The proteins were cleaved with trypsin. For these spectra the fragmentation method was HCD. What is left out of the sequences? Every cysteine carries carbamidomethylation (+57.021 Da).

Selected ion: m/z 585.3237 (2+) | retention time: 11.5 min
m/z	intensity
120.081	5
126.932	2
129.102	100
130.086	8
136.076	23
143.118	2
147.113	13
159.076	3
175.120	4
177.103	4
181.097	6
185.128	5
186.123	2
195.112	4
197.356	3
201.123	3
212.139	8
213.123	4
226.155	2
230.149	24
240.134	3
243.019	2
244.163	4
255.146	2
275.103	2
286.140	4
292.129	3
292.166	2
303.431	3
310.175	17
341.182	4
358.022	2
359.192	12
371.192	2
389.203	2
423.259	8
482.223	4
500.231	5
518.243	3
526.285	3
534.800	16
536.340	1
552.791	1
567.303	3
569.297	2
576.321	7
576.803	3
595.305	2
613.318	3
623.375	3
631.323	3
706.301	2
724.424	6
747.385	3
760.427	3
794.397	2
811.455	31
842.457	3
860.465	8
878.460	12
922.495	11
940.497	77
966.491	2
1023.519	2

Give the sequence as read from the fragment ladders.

The precursor has m/z 585.3237 and charge 2+, which gives a neutral mass of 1168.633 Da.

Beginning at water plus a proton (19.018), read the y ions from the C-terminus:
y1 147.113: +128.095 = K
y2 310.175: +163.062 = Y
y3 423.259: +113.084 = L/I
y4 536.340: +113.081 = L/I
y5 623.375: +87.035 = S
y6 724.424: +101.049 = T
y7 811.455: +87.031 = S
y8 940.497: +129.042 = E
Remainder from the last y ion to MH+: 229.14 = a gap that could be K + T

b ions, from the N-terminus, starting at a proton (1.007):
b2 230.149: +229.142 = a gap that could be K + T
b3 359.192: +129.043 = E
b(n) 747.385: +388.193 = a gap (residues unknown)
b(n) 860.465: +113.080 = L/I
Beyond the last b ion, up to the whole peptide (MH+, less water): 291.16 = a gap that could be K + Y

Sequence with mass gaps: <229.142>ESTSLLYK. Mass does not tell L from I, so L stands for either.

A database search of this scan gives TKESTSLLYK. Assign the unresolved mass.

229.142 Da is TK, whose residues add up to 229.143.
Calculated mass 1168.634 Da; observed 1168.633 Da.

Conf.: 0.99
Peaks accounted for:
129.102	y1-H2O
130.086	y1-NH3
136.076	imm. Y
147.113	y1
201.123	int. SL
212.139	b2-H2O
213.123	b2-NH3
230.149	b2
292.166	y2-H2O
310.175	y2
341.182	b3-H2O
359.192	b3
389.203	int. STSL
423.259	y3
526.285	y9-NH3 2+
534.800	y9 2+
536.340	y4
576.321	p-H2O 2+
623.375	y5
724.424	y6
747.385	b7
811.455	y7
842.457	b8-H2O
860.465	b8
940.497	y8